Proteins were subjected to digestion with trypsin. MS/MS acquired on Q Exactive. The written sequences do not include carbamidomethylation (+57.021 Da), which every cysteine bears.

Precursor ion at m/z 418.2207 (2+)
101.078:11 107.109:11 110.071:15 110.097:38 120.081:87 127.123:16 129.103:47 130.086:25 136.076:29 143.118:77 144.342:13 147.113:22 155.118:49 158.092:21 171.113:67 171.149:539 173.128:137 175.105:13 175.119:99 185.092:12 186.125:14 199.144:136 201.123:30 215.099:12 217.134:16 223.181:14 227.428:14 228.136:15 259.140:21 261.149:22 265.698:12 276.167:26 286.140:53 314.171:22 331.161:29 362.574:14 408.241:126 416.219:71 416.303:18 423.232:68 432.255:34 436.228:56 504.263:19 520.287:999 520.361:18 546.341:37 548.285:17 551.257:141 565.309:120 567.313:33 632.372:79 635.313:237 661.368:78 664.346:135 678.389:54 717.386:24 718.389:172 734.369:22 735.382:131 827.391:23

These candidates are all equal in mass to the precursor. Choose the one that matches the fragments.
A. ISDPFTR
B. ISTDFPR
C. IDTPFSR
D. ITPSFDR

ISDPFTR (A). Matched fragment ions of the b and y series: 6 for A, 3 for B, 1 for C and 1 for D.

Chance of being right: 0.98
Fragment ions: 520.287 (y4), 635.313 (y5), 173.128 (a2), 175.119 (y1), 120.081 (Imm-F), 423.232 (y3), 201.123 (b2), 276.167 (y2), 259.140 (y2-NH3), 158.092 (y1-NH3)